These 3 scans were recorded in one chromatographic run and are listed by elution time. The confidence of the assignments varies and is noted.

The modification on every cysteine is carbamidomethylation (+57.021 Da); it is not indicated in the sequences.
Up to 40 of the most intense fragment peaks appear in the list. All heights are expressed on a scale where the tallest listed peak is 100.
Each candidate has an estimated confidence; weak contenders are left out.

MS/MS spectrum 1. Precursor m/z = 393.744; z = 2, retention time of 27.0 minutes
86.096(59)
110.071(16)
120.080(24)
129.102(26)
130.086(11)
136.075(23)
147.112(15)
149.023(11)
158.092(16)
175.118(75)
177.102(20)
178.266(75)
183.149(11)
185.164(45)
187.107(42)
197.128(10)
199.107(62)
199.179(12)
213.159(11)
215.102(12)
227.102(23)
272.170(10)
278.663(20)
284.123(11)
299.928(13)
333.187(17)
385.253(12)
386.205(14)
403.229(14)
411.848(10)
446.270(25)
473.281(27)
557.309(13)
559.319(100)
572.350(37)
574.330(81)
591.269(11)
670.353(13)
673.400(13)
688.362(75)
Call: LVQIASR (0.85); else something unlisted (0.15)
Modifications: none
Explained peaks:
* 86.096 = L/I immonium
* 158.092 = y1-NH3
* 175.118 = y1
* 185.164 = a2
* 213.159 = b2
* 278.663 = y5-H2O²⁺
* 333.187 = y3
* 446.270 = y4
* 574.330 = y5
* 673.400 = y6

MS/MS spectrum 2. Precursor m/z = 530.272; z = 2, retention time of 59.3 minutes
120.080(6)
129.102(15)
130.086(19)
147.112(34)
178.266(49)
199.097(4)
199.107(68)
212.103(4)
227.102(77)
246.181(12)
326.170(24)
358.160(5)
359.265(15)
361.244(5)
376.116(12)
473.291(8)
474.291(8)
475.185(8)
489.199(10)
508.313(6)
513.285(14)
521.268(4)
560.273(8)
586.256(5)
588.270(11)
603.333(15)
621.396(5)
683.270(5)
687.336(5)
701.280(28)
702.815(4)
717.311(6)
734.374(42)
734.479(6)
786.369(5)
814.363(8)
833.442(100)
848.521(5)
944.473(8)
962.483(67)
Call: not identified

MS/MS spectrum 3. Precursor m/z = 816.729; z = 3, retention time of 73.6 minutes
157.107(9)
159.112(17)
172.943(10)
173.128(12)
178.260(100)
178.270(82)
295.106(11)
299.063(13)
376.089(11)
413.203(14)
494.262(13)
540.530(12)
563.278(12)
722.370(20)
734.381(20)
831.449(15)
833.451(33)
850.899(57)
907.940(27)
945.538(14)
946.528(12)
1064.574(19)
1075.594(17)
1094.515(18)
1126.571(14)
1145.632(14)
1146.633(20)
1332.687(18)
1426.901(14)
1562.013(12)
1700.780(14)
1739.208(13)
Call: unassigned

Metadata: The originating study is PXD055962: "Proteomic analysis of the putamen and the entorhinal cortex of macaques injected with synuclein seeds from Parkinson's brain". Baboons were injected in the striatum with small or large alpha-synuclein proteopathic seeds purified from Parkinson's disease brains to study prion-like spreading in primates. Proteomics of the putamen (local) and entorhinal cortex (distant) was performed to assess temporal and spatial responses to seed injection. Sample conditions: organism: Papio (baboon). Protein cleavage by trypsin. Recorded with HCD fragmentation (instrument: Orbitrap Fusion Lumos).